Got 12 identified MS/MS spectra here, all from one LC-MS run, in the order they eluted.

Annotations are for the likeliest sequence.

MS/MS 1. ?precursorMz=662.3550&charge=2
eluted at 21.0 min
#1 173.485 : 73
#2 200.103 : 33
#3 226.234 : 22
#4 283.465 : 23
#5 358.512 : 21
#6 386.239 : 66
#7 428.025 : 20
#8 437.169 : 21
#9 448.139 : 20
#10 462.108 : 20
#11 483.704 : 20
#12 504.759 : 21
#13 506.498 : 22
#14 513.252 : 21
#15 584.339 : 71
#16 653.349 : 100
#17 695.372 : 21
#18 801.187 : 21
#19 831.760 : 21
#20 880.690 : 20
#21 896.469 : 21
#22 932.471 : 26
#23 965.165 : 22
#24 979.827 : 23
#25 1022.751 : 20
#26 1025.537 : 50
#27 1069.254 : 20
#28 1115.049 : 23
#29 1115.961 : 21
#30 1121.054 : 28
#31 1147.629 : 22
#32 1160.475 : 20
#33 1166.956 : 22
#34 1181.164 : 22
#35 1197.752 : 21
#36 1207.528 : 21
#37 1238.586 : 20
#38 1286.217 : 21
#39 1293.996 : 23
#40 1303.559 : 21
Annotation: y4 386.239, y6 584.339, y10 1025.537, b2 200.103, y7-NH3 695.372, y10-NH3++ 504.759, precursor-H2O++ 653.349
Sequence: QAVGQQQPTPAAK 0.90

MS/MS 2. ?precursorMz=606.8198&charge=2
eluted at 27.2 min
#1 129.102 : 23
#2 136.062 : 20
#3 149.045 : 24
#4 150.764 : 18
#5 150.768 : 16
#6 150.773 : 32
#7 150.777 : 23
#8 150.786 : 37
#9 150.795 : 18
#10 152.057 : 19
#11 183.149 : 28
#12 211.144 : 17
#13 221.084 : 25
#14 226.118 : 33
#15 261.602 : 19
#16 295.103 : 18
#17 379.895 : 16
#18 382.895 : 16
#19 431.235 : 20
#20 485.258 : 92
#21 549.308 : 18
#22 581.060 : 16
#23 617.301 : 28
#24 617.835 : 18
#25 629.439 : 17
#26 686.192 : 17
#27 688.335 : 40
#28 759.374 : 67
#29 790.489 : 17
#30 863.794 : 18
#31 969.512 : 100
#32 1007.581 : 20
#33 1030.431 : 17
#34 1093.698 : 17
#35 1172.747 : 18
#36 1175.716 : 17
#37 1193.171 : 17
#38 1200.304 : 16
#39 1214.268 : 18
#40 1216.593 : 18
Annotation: y5 431.235, y7 617.301, y8 688.335, y9 759.374, y11 969.512, y11++ 485.258, y12++ 549.308, b2-H2O 226.118
Sequence: DKPLAAADAGGAR 0.99

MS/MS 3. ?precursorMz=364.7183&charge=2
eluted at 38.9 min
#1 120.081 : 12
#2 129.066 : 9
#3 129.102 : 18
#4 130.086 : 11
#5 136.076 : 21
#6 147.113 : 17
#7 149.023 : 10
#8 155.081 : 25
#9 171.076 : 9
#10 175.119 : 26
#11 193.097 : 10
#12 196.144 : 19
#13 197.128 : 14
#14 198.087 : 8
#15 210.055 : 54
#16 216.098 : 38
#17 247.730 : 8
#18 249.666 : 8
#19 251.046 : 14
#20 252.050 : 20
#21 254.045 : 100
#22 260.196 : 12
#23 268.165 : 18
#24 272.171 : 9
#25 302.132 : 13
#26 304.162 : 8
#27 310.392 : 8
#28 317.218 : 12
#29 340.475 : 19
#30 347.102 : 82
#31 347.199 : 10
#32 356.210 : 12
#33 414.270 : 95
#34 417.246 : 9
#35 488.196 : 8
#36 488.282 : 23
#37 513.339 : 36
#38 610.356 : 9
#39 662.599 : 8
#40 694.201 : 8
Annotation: y1 147.113, y2 260.196, y3 317.218, y4 414.270, y5 513.339, b2 216.098, y1-H2O 129.102, y1-NH3 130.086, y6-NH3 610.356, b2-H2O 198.087, internal PGL 268.165
Sequence: TNVPGLK 0.98

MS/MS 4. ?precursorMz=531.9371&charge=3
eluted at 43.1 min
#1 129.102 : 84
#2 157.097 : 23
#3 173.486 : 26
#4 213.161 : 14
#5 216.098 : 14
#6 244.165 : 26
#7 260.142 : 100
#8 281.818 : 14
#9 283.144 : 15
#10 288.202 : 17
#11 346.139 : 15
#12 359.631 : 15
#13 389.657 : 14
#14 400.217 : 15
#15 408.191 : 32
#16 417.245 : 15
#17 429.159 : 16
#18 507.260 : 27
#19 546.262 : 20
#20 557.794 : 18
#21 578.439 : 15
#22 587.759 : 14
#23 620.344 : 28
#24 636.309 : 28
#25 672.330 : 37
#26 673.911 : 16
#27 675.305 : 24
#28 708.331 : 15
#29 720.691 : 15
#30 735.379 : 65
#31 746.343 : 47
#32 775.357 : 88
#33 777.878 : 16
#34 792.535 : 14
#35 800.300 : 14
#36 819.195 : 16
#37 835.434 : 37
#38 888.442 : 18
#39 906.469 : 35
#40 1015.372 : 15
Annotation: y4 546.262, y5 675.305, y6 746.343, b6 636.309, b7 735.379
Sequence: AQAHVEVLAEDQQR 0.99

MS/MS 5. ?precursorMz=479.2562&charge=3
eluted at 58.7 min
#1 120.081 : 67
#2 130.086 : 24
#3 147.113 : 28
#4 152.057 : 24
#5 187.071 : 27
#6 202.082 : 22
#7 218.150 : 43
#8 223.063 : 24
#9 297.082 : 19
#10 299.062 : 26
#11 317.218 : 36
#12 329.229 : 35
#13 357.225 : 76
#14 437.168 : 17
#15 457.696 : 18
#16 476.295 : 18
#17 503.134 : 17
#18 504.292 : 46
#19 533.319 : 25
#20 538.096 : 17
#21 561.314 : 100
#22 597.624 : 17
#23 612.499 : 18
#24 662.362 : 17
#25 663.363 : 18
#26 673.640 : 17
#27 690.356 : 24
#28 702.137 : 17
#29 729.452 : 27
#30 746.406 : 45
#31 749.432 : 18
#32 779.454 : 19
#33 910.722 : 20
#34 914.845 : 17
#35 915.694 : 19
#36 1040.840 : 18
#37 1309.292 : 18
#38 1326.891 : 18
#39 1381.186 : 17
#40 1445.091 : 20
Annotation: y1 147.113, y2 218.150, y3 317.218, y7 746.406, b3 357.225, b4 504.292, b5 561.314, b6 690.356, y1-NH3 130.086, a3 329.229, a4 476.295, a5 533.319, a6 662.362, internal GE 187.071, internal SN 202.082, imm F 120.081
Sequence: RSLFGESNEVVAK 0.99

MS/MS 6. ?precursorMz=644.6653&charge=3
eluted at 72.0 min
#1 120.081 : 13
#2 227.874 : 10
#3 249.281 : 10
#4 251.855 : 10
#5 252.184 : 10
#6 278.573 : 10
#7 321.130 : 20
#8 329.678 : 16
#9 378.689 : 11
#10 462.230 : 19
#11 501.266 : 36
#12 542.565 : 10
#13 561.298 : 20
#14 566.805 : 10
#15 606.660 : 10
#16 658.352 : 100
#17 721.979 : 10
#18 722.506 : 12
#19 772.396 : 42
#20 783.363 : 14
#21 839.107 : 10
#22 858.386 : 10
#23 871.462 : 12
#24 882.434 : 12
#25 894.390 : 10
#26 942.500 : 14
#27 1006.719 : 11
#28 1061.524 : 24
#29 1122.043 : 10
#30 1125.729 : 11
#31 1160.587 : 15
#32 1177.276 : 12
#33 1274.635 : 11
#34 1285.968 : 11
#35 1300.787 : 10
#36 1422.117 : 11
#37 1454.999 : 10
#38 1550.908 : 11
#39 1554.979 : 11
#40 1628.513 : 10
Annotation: y4 462.230, y5 561.298, y6 658.352, y6++ 329.678, y7 772.396, y8 871.462, y9 942.500, b5 501.266, b11 1061.524, b12 1160.587, b13 1274.635, imm F 120.081
Sequence: DKTGVPTGSFAVNPVTGER 0.90

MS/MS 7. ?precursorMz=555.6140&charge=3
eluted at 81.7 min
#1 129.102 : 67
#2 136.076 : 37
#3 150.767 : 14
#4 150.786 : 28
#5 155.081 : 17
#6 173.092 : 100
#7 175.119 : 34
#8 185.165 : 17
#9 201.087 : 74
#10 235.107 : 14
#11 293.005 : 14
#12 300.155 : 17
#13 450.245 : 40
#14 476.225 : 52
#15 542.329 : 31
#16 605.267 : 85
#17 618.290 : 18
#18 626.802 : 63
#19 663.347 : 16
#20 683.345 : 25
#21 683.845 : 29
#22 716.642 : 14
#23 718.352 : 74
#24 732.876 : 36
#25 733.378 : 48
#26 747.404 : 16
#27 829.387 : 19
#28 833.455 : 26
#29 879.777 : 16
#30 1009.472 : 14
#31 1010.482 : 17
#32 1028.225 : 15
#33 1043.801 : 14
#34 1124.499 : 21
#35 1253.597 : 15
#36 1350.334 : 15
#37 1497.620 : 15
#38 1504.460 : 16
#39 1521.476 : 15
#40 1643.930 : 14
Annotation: y1 175.119, y3 476.225, y4 605.267, y5 718.352, y7 1009.472, y8 1124.499, y9++ 626.802, y10++ 683.345, y11++ 732.876, b2 201.087, b3 300.155, y6-NH3 829.387, y9-NH3++ 618.290, a2 173.092, imm Y 136.076, y10++ M+1 683.845, y11++ M+1 733.378, y7 M+1 1010.482
Sequence: AEVLKDYQLEWDR 0.99

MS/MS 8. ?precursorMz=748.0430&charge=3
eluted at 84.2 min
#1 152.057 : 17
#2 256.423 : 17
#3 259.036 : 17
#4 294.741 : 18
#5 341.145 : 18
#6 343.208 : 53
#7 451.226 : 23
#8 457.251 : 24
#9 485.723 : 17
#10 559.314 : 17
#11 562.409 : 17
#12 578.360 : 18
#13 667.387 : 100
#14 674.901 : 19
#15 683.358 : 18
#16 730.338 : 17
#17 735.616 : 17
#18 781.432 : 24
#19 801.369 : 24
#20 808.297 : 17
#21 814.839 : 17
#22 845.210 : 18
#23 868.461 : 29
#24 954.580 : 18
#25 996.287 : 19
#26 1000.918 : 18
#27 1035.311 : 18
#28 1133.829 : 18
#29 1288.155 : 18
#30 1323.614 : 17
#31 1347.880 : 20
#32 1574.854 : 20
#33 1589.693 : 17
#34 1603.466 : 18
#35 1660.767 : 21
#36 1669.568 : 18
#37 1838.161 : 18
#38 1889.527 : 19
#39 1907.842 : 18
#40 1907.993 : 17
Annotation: y3 343.208, y4 457.251, y6 667.387, y7 781.432, y8 868.461, b8 801.369, b4-H2O 341.145
Sequence: ETGAQNTVVIVDM(+15.99)SNPLNPAR 0.90

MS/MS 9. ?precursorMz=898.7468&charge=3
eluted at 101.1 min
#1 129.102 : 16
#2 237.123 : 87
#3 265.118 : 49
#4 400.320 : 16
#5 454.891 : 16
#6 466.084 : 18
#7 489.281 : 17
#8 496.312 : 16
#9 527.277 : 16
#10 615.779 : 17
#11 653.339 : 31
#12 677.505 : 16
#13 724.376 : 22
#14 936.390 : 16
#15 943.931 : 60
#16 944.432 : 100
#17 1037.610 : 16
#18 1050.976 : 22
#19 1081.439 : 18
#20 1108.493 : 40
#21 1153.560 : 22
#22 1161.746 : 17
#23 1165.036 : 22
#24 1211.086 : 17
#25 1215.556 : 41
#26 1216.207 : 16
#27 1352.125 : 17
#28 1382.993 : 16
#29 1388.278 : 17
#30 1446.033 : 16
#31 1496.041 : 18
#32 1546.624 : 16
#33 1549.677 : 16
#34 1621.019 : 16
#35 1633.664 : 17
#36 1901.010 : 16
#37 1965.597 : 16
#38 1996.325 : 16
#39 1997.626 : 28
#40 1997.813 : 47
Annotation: y5 653.339, y6 724.376, y11 1153.560, y17++ 943.931, y19++ 1050.976, y20++ 1108.493, y21++ 1165.036, y22++ 1215.556, b2 265.118, b17++ 936.390, a2 237.123, y17++ M+1 944.432
Sequence: TYTLDDVPDDDKYTGGDVAPFFSR 0.90

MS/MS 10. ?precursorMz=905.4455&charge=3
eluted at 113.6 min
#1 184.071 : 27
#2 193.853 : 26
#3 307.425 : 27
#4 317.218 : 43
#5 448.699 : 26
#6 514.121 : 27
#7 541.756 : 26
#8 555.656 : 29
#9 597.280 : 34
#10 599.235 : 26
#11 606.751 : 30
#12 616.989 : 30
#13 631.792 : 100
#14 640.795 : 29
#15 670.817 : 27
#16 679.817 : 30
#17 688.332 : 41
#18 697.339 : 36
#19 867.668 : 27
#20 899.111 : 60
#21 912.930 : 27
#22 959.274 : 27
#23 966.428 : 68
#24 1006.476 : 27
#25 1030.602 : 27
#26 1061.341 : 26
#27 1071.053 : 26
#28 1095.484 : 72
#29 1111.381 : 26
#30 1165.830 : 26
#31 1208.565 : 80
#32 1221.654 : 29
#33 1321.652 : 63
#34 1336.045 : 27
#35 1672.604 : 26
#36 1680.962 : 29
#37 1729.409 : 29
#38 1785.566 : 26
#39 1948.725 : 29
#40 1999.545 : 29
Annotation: y3 317.218, y9 1095.484, y10 1208.565, y11 1321.652, b9 966.428, b11++ 597.280, b12++ 640.795, b13++ 697.339, b12-H2O++ 631.792, b13-H2O++ 688.332
Sequence: ANHTEVNEAINSLLIEEEDFEGLK 0.90

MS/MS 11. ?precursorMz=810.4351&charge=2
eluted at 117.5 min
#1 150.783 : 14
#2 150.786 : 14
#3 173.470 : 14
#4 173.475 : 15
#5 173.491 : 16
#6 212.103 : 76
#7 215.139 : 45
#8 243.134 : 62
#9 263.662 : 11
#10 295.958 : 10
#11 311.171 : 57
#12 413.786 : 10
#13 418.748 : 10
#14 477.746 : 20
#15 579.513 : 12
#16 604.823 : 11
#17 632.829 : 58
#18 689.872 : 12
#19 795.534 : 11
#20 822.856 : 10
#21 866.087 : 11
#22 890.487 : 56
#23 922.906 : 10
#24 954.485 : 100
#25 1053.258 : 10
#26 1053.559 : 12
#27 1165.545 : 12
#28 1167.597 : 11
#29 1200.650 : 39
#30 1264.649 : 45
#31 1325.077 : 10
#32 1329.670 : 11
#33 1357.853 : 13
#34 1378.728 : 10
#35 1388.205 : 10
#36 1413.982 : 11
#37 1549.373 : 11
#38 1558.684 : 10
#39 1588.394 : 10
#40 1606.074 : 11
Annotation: y7 954.485, y7++ 477.746, y8 1053.559, y9 1167.597, y10 1264.649, y10++ 632.829, b2 243.134, y7-CH4SO 890.487, y10-CH4SO 1200.650, a2 215.139, internal PNV 311.171
Sequence: ELIPNVPFQM(+15.99)LFR 0.90

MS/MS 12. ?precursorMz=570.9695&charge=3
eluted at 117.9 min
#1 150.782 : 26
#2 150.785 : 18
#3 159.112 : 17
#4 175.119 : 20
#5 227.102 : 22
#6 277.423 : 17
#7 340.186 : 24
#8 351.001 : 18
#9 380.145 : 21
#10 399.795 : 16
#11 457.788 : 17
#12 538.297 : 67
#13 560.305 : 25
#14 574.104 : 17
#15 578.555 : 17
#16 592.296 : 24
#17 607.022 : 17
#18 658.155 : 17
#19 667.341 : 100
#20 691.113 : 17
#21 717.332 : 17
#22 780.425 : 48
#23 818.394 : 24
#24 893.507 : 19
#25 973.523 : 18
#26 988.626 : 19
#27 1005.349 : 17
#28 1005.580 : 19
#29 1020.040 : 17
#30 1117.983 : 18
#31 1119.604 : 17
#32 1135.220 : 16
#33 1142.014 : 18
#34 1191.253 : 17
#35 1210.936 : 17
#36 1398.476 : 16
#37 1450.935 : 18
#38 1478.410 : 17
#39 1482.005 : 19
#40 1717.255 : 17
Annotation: y1 175.119, y4 538.297, y5 667.341, y6 780.425, y7 893.507, y9 1119.604, y9++ 560.305, b5 592.296, b7 818.394, a2 159.112, internal IPE 340.186, internal SEY 380.145
Sequence: VSEYIPEIIEYVTR 0.90

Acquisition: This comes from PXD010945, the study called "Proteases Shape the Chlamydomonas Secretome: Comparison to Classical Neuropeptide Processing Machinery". This sample is of Chlamydomonas reinhardtii origin. Soluble mating secretome separated by SDS-PAGE, gel slices in-gel digested with trypsin; nanoUPLC C18 reversed-phase, 3-35% acetonitrile gradient, Orbitrap Fusion DDA; Mascot search. Experimental condition: material: soluble secretome of mating gametes; extract: SDS-PAGE gel slice, tryptic digest. enzyme=trypsin. Instrument: Orbitrap Fusion.